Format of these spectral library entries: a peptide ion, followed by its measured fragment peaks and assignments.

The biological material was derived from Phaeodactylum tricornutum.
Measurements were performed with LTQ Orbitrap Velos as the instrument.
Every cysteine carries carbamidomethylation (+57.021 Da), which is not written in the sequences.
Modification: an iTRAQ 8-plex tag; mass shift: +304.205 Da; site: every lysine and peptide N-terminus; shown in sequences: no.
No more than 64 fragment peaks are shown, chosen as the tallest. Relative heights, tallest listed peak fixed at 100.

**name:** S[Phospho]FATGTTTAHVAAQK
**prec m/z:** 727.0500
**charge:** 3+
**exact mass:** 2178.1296
694.390: 100 p-H3PO4³⁺
721.450: 21 y4
631.326: 19 b10-H3PO4²⁺
680.860: 12 b11-H3PO4²⁺
694.057: 11
888.980: 10
716.380: 8 b12-H3PO4²⁺
650.411: 8 y3
820.518: 8 y5
680.316: 7 b10²⁺
479.292: 6 y6²⁺
1124.587: 6 b9-H3PO4
110.071: 6 Imm-H
688.386: 4
957.577: 4 y6
751.898: 4 b13-H3PO4²⁺
451.316: 4 y1
219.194: 3
617.329: 3
700.397: 3
969.037: 3
730.351: 3 b11²⁺ 13C
931.991: 2
201.184: 2
729.851: 2 b11²⁺
579.374: 2 y2
666.317: 2
720.448: 2
937.971: 2
221.194: 2
676.881: 2
765.868: 2 b12²⁺ 13C
509.265: 2
815.927: 2 b14-H3PO4²⁺
854.976: 2
709.412: 2
553.795: 2
666.864: 2
880.480: 1
1961.983: 1
1859.930: 1
374.233: 1
765.368: 1 b12²⁺
518.275: 1
745.417: 1 y12²⁺
780.936: 1 y13²⁺
1028.610: 1 y7
521.299: 1 b2-H3PO4
237.135: 1 HV internal
961.029: 1
1671.325: 1
END
P(correct): 95%